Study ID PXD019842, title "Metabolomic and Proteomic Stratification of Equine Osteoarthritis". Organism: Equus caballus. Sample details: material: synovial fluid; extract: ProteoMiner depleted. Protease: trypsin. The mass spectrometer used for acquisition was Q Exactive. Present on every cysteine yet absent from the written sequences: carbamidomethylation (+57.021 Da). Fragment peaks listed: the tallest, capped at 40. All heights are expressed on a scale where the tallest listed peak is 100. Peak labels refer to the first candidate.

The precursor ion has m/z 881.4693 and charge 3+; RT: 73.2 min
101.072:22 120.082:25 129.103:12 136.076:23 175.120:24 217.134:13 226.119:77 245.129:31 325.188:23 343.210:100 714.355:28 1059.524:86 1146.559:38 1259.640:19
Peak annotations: 175.120 = y1+ +R, 343.210 = y3+ +PA, 714.355 = y7+, 1059.524 = y10+ +PTF, 1146.559 = y11+ +S, 1259.640 = y12+ +L, 245.129 = b2+ +PF, 217.134 = a2+, 226.119 = int PQ, 325.188 = int PQV, 101.072 = imm. Q, 120.082 = imm. F
Matches:
#1 PFIFGVGAAQAPQVLSPTFGAQDPAR, highly likely, 90%
Elemental formula: C122H184N32O34
Calculated monoisotopic mass: 2641.3653 Da
Precursor mass error: +7.9 ppm
Source protein: Secernin-2 (SCRN2, F7BCV1)
Organism: Equus caballus
Measured neutral mass: 2641.386 Da
Order taken from the database: P1-F2, I3-V14, P17-F19, G20-D23, P24-A25